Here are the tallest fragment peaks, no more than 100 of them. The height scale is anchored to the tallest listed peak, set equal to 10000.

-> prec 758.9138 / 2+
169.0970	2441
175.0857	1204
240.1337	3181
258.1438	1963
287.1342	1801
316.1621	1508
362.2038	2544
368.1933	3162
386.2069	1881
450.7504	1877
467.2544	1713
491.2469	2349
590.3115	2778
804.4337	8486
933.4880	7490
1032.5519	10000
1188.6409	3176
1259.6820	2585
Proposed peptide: VSAAGVVETLVESGAK
Probability: 0.99
Mods: none | Intensity explained: 92% | Cleavages seen: 9 of 15 | Measured neutral mass: 1515.813 Da | Order taken from the database: V1-A3, T9-L10, S13-K16
Fragment ions: y4 at 362.2038; y5 +E at 491.2469; y6 +V at 590.3115; y8 +TL at 804.4337; y9 +E at 933.4880; y9++ at 467.2544; y10 +V at 1032.5519; y12 +GV at 1188.6409; y13 +A at 1259.6820; b3 +VSA at 258.1438; b5 +AG at 386.2069; b2-H2O at 169.0970; b3-H2O at 240.1337; b5-H2O at 368.1933; int(SAAG) at 287.1342

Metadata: Enzyme: trypsin. For these measurements the instrument was Q Exactive.